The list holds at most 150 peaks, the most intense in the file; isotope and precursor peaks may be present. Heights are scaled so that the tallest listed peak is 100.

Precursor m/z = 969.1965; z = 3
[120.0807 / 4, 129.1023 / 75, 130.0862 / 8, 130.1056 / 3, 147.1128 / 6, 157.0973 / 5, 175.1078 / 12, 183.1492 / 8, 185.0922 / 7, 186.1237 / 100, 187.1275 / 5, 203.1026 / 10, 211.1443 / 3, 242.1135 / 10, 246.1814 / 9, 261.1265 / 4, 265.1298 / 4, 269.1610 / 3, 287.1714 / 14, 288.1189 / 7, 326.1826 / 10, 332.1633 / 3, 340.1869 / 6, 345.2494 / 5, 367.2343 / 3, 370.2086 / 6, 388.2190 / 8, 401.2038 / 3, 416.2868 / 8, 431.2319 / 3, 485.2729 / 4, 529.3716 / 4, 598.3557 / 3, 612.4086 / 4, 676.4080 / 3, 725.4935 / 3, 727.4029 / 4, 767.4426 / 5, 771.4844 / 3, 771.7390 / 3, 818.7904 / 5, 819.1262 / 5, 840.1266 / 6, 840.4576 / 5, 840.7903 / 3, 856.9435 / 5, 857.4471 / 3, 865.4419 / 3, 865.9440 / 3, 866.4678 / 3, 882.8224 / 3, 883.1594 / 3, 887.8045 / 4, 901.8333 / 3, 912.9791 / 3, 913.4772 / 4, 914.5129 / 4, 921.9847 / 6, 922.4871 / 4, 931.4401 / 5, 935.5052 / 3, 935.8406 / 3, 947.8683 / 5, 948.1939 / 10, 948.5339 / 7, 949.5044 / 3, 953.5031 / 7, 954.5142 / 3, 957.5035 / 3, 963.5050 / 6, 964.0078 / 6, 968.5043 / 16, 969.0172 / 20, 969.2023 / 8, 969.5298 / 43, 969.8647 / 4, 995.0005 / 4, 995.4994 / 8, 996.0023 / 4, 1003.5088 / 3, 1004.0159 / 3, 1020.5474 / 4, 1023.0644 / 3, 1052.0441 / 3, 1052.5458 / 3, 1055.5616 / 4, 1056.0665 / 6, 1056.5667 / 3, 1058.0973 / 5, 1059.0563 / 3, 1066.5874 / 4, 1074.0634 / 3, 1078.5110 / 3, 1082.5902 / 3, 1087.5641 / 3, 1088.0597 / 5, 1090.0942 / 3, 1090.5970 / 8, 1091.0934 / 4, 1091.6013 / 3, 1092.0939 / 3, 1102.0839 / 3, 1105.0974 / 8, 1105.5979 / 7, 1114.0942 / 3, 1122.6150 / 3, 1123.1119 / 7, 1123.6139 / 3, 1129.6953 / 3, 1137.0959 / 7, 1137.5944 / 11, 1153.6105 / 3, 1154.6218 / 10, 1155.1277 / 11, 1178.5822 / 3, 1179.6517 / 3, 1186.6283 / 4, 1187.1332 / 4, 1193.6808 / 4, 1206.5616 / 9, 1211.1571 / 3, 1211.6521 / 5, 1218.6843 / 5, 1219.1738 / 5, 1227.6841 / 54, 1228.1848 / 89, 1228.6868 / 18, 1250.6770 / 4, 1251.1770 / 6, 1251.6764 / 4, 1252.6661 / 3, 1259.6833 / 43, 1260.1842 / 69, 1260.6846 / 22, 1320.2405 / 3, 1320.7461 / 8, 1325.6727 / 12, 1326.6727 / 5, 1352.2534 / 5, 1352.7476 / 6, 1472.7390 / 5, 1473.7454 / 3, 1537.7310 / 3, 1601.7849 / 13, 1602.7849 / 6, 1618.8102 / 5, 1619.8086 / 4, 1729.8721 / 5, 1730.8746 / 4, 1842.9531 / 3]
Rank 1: TTGKPIEASIRGELSGDFEKLM[Oxidation]LAVVK
Probability: 99%
Not ruled out: n/a
Modifications: oxidation on M22
Molecular formula: C128H217N33O41S
Theoretical neutral mass: 2904.5630 Da
Source protein: Annexin A6 (ANXA6, P08133)
Residues: 221-247
Organism: Homo sapiens
Measured neutral mass: 2904.568 Da
What each peak is: y23-CH4SO++ M+1 1228.1848 | y1-H2O 129.1023 | y23++ M+1 1260.1842 | y23-CH4SO++ 1227.6841 | y23++ 1259.6833 | y23++ M+2 1260.6846 | y23-CH4SO++ M+2 1228.6868 | internal-TGK 287.1714 | a2 175.1078 | y21++ M+1 1155.1277 | y21++ 1154.6218 | b2 203.1026 | b3-H2O 242.1135 | y2 246.1814 | precursor+++ 969.2023 | y4 416.2868 | b4 388.2190 | y20++ M+1 1090.5970 | y25-CH4SO++ M+1 1320.7461 | y1-NH3 130.0862 | b19++ M+1 995.4994 | y21-CH4SO++ M+1 1123.1119 | b2-H2O 185.0922 | internal-EAS 288.1189 | b4-H2O 370.2086 | internal-PIE 340.1869 | y1 147.1128 | y25++ M+1 1352.7476 | y23-H2O++ M+1 1251.1770 | b17++ 856.9435 | precursor-CH4SO+++ 947.8683 | y25++ 1352.2534 | y3 345.2494 | y20-CH4SO++ 1058.0973 | y22++ M+1 1211.6521 | b19++ M+2 996.0023 | F immonium 120.0807 | y23-H2O++ 1250.6770 | b5 485.2729 | y6-CH4SO 612.4086 | b19++ 995.0005 | y5 529.3716 | y23-H2O++ M+2 1251.6764 | y20++ M+2 1091.0934 | b7 727.4029 | y6 676.4080 | y21-CH4SO++ 1122.6150 | y24+++ 882.8224 | b17++ M+1 857.4471 | internal-M[Oxidation]LA 332.1633 | y1-H2O M+1 130.1056 | y22++ 1211.1571 | b6 598.3557 | y25+++ 901.8333 | y20++ 1090.0942 | y21-CH4SO++ M+2 1123.6139 | y25-CH4SO++ 1320.2405 | internal-IEAS 401.2038 | y24+++ M+1 883.1594 | y10-CH4SO 1129.6953 | b20++ 1059.0563 | internal-M[Oxidation]LAV 431.2319 | y7-CH4SO 725.4935 | internal-TGK-H2O 269.1610 | y20++ M+3 1091.6013

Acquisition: Sample origin: Homo sapiens. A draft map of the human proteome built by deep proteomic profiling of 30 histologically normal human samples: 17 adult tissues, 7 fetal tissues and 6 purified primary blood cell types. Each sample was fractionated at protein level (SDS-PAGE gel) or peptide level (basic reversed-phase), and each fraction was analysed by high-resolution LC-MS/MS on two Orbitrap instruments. Sample conditions: clinical group: histologically normal; time: adult; material: natural killer cells; extract: basic reversed-phase peptide fractionation; method: basic reversed-phase fractionation, LTQ Orbitrap Elite; fraction: 27. The protease here was trypsin. Peptide fragmentation: HCD.